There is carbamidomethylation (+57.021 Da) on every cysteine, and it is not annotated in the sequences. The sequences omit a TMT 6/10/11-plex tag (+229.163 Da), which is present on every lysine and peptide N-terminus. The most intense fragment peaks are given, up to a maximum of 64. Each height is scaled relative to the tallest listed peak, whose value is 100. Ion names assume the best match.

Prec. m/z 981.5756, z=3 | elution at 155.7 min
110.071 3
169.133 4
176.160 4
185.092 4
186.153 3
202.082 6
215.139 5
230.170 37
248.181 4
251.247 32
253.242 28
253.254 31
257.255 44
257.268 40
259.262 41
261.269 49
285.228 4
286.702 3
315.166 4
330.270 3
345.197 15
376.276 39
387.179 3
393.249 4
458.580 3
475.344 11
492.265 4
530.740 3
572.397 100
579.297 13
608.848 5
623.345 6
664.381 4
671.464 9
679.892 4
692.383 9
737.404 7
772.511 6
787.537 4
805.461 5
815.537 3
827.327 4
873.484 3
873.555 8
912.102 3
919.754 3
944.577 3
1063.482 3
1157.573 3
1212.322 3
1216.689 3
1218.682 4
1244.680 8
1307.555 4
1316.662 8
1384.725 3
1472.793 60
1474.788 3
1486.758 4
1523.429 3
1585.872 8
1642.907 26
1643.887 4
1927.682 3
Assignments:
| m/z | ion |
|---|---|
| 376.276 | y1 +K |
| 475.344 | y2 +V |
| 572.397 | y3 +P |
| 286.702 | y3 2+ |
| 671.464 | y4 +V |
| 772.511 | y5 +T |
| 873.555 | y6 +T |
| 345.197 | b1 +D |
| 815.537 | b3 +KL |
| 944.577 | b4 +E |
| 1244.680 | b7 +GNE |
| 1472.793 | b9 +LD |
| 1585.872 | b10 +L |
| 1642.907 | b11 +G |
| 787.537 | a3 |
| 1216.689 | a7 |
| 315.166 | int LSN |
| 230.170 | cleaved tag |
Peptide candidates:
1) DKLEGNELDLGLSNLTTVPVK [very strong]
Calculated mass: 2941.6944 Da
Mass error: +3.6 ppm
Matched intensity: 44%
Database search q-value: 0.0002
Protein's organism: Mytilus galloprovincialis
Order not fixed by the main ion series: K2-L3, G5-E7, L8-D9, L12-L15

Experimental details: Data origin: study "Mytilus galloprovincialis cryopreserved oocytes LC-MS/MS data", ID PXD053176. The specimen is from Mytilus galloprovincialis. Recorded for this sample: material: oocytes; multiplexed conditions: seawater control, DMSO 1.5 M, ethylene glycol 1.5 M, each cryoprotectant with flash freezing or monitored slow freezing; fraction: 6. Digest: trypsin. Mass spectrometer used: LTQ Orbitrap Elite.